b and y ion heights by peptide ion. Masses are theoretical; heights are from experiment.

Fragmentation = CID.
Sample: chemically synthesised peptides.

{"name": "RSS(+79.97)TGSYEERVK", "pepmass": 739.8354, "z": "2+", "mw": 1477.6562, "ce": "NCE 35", "mz": [244.140, 402.282, 411.139, 512.186, 531.325, 569.208, 617.248, 618.269, 656.240, 660.367, 661.785, 666.783, 819.303, 823.431, 910.463, 948.346, 967.484, 1068.532, 1077.388, 1233.490, 1235.530, 1322.562, 1332.558], "intensity": [21, 30, 2, 2, 85, 6, 35, 100, 7, 29, 15, 99, 3, 18, 9, 41, 27, 30, 22, 4, 21, 4, 3], "ion": ["b_2", "y_3", "b_3", "b_4", "y_4", "b_5", "b_10²⁺", "y_10²⁺", "b_6", "y_5", "y_11²⁺", "b_11²⁺", "b_7", "y_6", "y_7", "b_8", "y_8", "y_9", "b_9", "b_10", "y_10", "y_11", "b_11"]}

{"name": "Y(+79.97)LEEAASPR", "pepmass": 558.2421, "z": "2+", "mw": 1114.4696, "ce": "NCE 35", "mz": [175.119, 215.624, 272.172, 357.121, 359.204, 380.185, 430.241, 436.727, 486.164, 501.278, 615.206, 630.321, 686.243, 757.280, 759.363, 844.312, 872.447, 941.365], "intensity": [3, 9, 45, 36, 100, 1, 37, 2, 6, 47, 21, 32, 26, 82, 34, 35, 2, 2], "ion": ["y_1", "y_4²⁺", "y_2", "b_2", "y_3", "y_7²⁺", "y_4", "y_8²⁺", "b_3", "y_5", "b_4", "y_6", "b_5", "b_6", "y_7", "b_7", "y_8", "b_8"]}

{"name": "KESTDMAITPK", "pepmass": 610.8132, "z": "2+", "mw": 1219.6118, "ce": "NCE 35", "mz": [244.166, 258.145, 345.177, 346.650, 446.225, 458.297, 482.244, 489.234, 529.334, 537.760, 561.251, 660.375, 692.292, 763.329, 775.402, 876.413, 963.482, 977.461, 1074.514, 1092.524], "intensity": [37, 7, 32, 5, 2, 4, 1, 2, 12, 1, 26, 38, 5, 7, 13, 45, 83, 72, 12, 100], "ion": ["y_2", "b_2", "b_3", "b_6²⁺", "b_4", "y_4", "y_9²⁺", "b_9²⁺", "y_5", "b_10²⁺", "b_5", "y_6", "b_6", "b_7", "y_7", "b_8", "y_9", "b_9", "b_10", "y_10"]}

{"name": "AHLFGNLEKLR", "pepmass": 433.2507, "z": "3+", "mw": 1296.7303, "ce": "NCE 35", "mz": [175.119, 209.103, 235.132, 263.642, 273.174, 288.203, 320.664, 322.187, 329.716, 377.206, 386.737, 416.298, 441.727, 469.256, 488.782, 505.775, 526.277, 545.341, 562.317, 613.854, 640.320, 772.468, 829.489], "intensity": [26, 35, 2, 2, 2, 100, 18, 20, 22, 6, 18, 18, 4, 12, 34, 45, 88, 58, 24, 3, 33, 2, 7], "ion": ["y_1", "b_2", "b_4²⁺", "b_5²⁺", "y_4²⁺", "y_2", "b_6²⁺", "b_3", "y_5²⁺", "b_7²⁺", "y_6²⁺", "y_3", "b_8²⁺", "b_4", "y_8²⁺", "b_9²⁺", "b_5", "y_4", "b_10²⁺", "y_10²⁺", "b_6", "y_6", "y_7"]}

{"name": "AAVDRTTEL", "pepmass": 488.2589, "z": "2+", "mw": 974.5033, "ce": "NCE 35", "mz": [143.081, 242.150, 261.145, 357.177, 358.190, 362.192, 367.688, 417.222, 422.712, 452.740, 463.240, 513.278, 614.326, 619.341, 715.373, 734.368, 833.436, 844.416], "intensity": [2, 9, 6, 10, 6, 4, 2, 60, 100, 10, 5, 6, 6, 7, 36, 31, 35, 33], "ion": ["b_2", "b_3", "y_2", "b_4", "b_7²⁺", "y_3", "y_6²⁺", "y_7²⁺", "b_8²⁺", "y_8²⁺", "y_4", "b_5", "b_6", "y_5", "b_7", "y_6", "y_7", "b_8"]}

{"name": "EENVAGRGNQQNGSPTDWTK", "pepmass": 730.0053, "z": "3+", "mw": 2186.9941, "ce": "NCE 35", "mz": [248.160, 259.092, 373.135, 374.187, 434.240, 472.204, 503.235, 528.247, 543.241, 549.267, 567.265, 592.276, 600.262, 631.294, 649.298, 650.314, 677.808, 688.315, 716.826, 721.324, 747.367, 756.363, 794.877, 823.388, 834.399, 858.906, 877.888, 891.421, 908.440, 927.428, 965.462, 970.928, 1005.464, 1021.452, 1055.486, 1133.522], "intensity": [2, 2, 3, 6, 4, 6, 1, 4, 5, 3, 5, 7, 2, 7, 7, 4, 4, 2, 6, 14, 42, 3, 3, 55, 8, 100, 5, 22, 11, 2, 25, 3, 18, 2, 2, 4], "ion": ["y_2", "b_2", "b_3", "y_6²⁺", "y_3", "b_4", "y_9²⁺", "b_10²⁺", "b_5", "y_4", "y_10²⁺", "b_11²⁺", "b_6", "y_11²⁺", "b_12²⁺", "y_5", "b_13²⁺", "y_12²⁺", "y_13²⁺", "b_14²⁺", "y_6", "b_7", "y_14²⁺", "y_15²⁺", "y_7", "y_16²⁺", "b_17²⁺", "y_8", "y_17²⁺", "b_9", "y_18²⁺", "b_18²⁺", "y_9", "b_19²⁺", "b_10", "y_10"]}

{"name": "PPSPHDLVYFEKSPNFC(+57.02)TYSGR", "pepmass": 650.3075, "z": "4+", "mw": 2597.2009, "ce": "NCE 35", "mz": [232.140, 258.632, 282.145, 292.145, 316.145, 319.172, 372.687, 422.222, 445.695, 482.236, 503.753, 516.257, 531.577, 532.268, 551.243, 570.282, 577.287, 583.283, 585.931, 594.759, 618.954, 631.283, 641.809, 658.806, 672.649, 694.991, 705.856, 723.328, 740.677, 743.314, 744.367, 749.372, 760.686, 773.028, 789.697, 796.862, 797.899, 802.039, 808.704, 834.390, 843.436, 854.920, 878.393, 890.383, 928.454, 984.470, 1006.499, 1008.470, 1041.983, 1058.994, 1101.478, 1153.568, 1188.510], "intensity": [1, 2, 1, 1, 21, 5, 35, 44, 7, 18, 18, 3, 4, 2, 5, 8, 10, 36, 21, 5, 28, 15, 23, 5, 10, 1, 9, 24, 2, 19, 18, 6, 1, 1, 2, 63, 11, 2, 1, 6, 30, 27, 100, 5, 32, 5, 6, 5, 1, 1, 2, 1, 2], "ion": ["y_2", "b_5²⁺", "b_3", "y_5²⁺", "b_6²⁺", "y_3", "b_7²⁺", "b_8²⁺", "y_7²⁺", "y_4", "b_9²⁺", "b_5", "y_13³⁺", "b_14³⁺", "y_9²⁺", "b_15³⁺", "b_10²⁺", "y_5", "y_14³⁺", "y_10²⁺", "y_15³⁺", "b_6", "b_11²⁺", "y_11²⁺", "b_17³⁺", "y_17³⁺", "b_12²⁺", "y_12²⁺", "y_18³⁺", "y_6", "b_7", "b_13²⁺", "b_19³⁺", "y_19³⁺", "b_20³⁺", "y_13²⁺", "b_14²⁺", "y_20³⁺", "b_21³⁺", "y_21³⁺", "b_8", "b_15²⁺", "y_14²⁺", "y_7", "b_16²⁺", "y_16²⁺", "b_9", "b_17²⁺", "y_17²⁺", "b_18²⁺", "y_9", "b_10", "y_10"]}

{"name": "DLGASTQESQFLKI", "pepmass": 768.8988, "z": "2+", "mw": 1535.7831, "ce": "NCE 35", "mz": [229.118, 260.197, 286.140, 357.177, 373.281, 444.209, 520.349, 545.257, 590.814, 626.333, 648.408, 654.843, 673.315, 703.352, 711.385, 735.440, 802.358, 864.483, 889.390, 992.541, 1017.448, 1093.589, 1164.517, 1180.621, 1251.658, 1277.601, 1308.679], "intensity": [2, 28, 7, 9, 6, 4, 18, 3, 1, 3, 9, 16, 7, 10, 34, 18, 11, 15, 7, 12, 17, 13, 15, 24, 2, 100, 5], "ion": ["b_2", "y_2", "b_3", "b_4", "y_3", "b_5", "y_4", "b_6", "y_10²⁺", "y_11²⁺", "y_5", "y_12²⁺", "b_7", "b_13²⁺", "y_13²⁺", "y_6", "b_8", "y_7", "b_9", "y_8", "b_10", "y_9", "b_11", "y_10", "y_11", "b_12", "y_12"]}

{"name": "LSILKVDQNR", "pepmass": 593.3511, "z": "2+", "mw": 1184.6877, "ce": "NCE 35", "mz": [175.119, 201.123, 289.162, 314.207, 380.209, 417.220, 427.292, 436.751, 449.274, 493.293, 506.295, 532.247, 536.809, 555.386, 631.316, 654.455, 759.411, 769.482, 872.495, 897.540, 985.579, 1011.583], "intensity": [2, 5, 2, 22, 14, 46, 13, 31, 8, 27, 1, 56, 41, 7, 100, 22, 87, 35, 35, 3, 6, 2], "ion": ["y_1", "b_2", "y_2", "b_3", "y_6²⁺", "y_3", "b_4", "y_7²⁺", "b_8²⁺", "y_8²⁺", "b_9²⁺", "y_4", "y_9²⁺", "b_5", "y_5", "b_6", "y_6", "b_7", "y_7", "b_8", "y_8", "b_9"]}